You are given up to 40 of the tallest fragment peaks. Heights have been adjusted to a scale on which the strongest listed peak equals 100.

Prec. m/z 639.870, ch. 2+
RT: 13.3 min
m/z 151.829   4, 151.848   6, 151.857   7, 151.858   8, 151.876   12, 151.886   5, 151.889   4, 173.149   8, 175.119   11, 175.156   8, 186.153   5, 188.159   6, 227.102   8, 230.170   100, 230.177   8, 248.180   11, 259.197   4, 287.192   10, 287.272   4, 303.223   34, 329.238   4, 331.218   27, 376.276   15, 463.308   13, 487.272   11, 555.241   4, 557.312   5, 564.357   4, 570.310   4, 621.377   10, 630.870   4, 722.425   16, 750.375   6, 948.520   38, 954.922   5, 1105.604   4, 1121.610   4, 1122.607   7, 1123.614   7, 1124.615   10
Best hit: [+229.1629]-TPETGTSK[+229.1629] - almost certain
Mods: a TMT 6/10/11-plex tag on the N-terminus and a TMT 6/10/11-plex tag on K8 | Theoretical neutral mass: 1277.7233 Da | Explained intensity: 58% | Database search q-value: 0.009 | Organism: Rattus norvegicus | Precursor neutral mass: 1277.725 Da | Order not fixed by the main ion series: P2-E3
Peak labels:
m/z 151.829   4 (n/a), 151.848   6 (n/a), 151.857   7 (n/a), 151.858   8 (n/a), 151.876   12 (n/a), 151.886   5 (n/a), 151.889   4 (n/a), 173.149   8 (n/a), 175.119   11 (n/a), 175.156   8 (n/a), 186.153   5 (n/a), 188.159   6 (n/a), 227.102   8 (n/a), 230.170   100 (cleaved tag), 230.177   8 (n/a), 248.180   11 (n/a), 259.197   4 (n/a), 287.192   10 (n/a), 287.272   4 (n/a), 303.223   34 (a(1)), 329.238   4 (n/a), 331.218   27 (b(1)), 376.276   15 (y(1)), 463.308   13 (y(2)), 487.272   11 (n/a), 555.241   4 (n/a), 557.312   5 (b(3)), 564.357   4 (y(3)), 570.310   4 (n/a), 621.377   10 (y(4)), 630.870   4 (parent-H2O²⁺), 722.425   16 (y(5)), 750.375   6 (n/a), 948.520   38 (y(7)), 954.922   5 (n/a), 1105.604   4 (n/a), 1121.610   4 (n/a), 1122.607   7 (n/a), 1123.614   7 (n/a), 1124.615   10 (n/a)

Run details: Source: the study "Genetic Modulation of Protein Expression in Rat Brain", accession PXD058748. Sample from Rattus norvegicus. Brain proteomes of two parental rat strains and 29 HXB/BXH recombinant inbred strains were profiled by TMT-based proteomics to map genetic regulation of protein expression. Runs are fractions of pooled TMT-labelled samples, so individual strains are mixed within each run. Sample conditions: material: whole brain. Protein cleavage by trypsin. Spectra were recorded on Orbitrap Fusion using HCD fragmentation.